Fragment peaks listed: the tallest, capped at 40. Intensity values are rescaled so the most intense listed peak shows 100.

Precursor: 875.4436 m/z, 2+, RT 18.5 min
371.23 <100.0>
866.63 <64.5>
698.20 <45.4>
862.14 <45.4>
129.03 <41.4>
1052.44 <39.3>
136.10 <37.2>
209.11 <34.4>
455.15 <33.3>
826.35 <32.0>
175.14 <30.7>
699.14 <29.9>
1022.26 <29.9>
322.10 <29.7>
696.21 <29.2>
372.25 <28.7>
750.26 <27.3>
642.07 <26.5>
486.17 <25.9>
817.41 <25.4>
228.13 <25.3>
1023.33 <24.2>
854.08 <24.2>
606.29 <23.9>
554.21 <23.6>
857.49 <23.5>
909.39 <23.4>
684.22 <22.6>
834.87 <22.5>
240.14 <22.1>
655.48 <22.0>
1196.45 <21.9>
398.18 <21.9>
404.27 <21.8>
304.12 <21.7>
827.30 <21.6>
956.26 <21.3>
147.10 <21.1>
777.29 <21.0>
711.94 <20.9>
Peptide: HALVYAGDQVYTGEVK
How sure: fairly high, 90%
Mods: none | Formula: C79H120N20O25 | Monoisotopic mass: 1748.8733 Da | Mass error: -0.4 ppm | Intensity explained: 31% | Backbone bonds with an ion: 5 of 15 | Taxon: Drosophila melanogaster | Measured neutral mass: 1748.873 Da | Order not shown by the fragments: H1-A2, V4-A6, G7-V10, Y11-V15
What each peak is: prec-H2O^2 866.63, y1-H2O 129.03, immonium Y 136.10, b2 209.11, b3 322.10, y6 696.21, y2-H2O 228.13, a7 684.22, b6 655.48, b3-H2O 304.12, y1 147.10, y7-H2O 777.29

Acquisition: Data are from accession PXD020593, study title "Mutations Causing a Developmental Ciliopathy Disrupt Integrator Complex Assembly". Species listed for the study: Drosophila melanogaster and Homo sapiens. The digesting enzyme was trypsin. Spectra from Orbitrap Fusion. The fragment scans are low resolution (about ±0.5 m/z).